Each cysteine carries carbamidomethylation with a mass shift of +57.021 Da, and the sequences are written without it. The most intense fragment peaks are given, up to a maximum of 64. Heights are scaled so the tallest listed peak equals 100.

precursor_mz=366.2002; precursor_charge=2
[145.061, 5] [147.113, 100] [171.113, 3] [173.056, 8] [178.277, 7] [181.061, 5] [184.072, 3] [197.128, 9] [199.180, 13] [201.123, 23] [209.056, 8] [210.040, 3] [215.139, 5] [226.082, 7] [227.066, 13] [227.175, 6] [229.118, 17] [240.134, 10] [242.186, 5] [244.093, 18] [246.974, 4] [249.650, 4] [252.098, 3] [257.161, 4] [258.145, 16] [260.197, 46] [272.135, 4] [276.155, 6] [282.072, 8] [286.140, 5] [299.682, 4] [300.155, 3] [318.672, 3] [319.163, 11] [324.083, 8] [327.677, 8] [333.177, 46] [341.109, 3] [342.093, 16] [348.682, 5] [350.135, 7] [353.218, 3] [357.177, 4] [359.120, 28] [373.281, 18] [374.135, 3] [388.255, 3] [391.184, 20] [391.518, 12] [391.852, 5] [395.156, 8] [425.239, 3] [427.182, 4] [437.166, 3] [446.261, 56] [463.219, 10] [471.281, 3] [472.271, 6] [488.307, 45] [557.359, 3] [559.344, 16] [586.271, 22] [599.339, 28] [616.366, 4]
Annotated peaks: 145.06 a2, 147.11 y1, 173.06 b2, 258.15 a3, 276.16 y2, 286.14 b3, 300.16 int LGE, 333.18 y3, 446.26 y4, 559.34 y5
Peptide call: GDILGEK
Probability: 0.70
Runners-up: none

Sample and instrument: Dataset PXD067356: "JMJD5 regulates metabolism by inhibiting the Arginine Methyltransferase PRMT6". Organisms in this study: Homo sapiens and Mus musculus. Conditions of this sample: genotype: JMJD5 wild type. The digesting enzyme was trypsin. Run on Orbitrap Fusion Lumos, fragmented with HCD.